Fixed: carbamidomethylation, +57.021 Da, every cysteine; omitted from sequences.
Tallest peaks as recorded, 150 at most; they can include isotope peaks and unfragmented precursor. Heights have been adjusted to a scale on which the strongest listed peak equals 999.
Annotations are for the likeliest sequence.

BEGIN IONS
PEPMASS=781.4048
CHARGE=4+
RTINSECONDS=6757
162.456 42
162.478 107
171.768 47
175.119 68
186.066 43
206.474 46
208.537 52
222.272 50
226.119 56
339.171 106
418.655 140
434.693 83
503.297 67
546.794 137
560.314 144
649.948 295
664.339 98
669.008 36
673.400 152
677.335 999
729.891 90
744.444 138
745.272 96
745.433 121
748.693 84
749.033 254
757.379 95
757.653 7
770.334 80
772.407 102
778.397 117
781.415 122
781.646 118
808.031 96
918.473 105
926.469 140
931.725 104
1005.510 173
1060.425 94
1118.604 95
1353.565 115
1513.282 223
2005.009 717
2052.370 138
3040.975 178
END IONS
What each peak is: 677.335: y6+, 2005.009: b17+, 1005.510: y9+, 778.397: b20+++, 339.171: y6++, 918.473: y8+, 772.407: y7-H2O+, 175.119: y1+, 226.119: b2-H2O+, 669.008: b17+++
Best match: DKEGNKPLDKPEQFLHQLSQIPNFSGR (weak)

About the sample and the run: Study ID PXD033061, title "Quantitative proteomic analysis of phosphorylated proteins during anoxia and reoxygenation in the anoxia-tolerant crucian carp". Species of origin: Carassius carassius. Experimental condition: material: brain; extract: phosphopeptides (TiO2 enrichment). Proteolysis was carried out with trypsin. The instrument in this experiment was Q Exactive.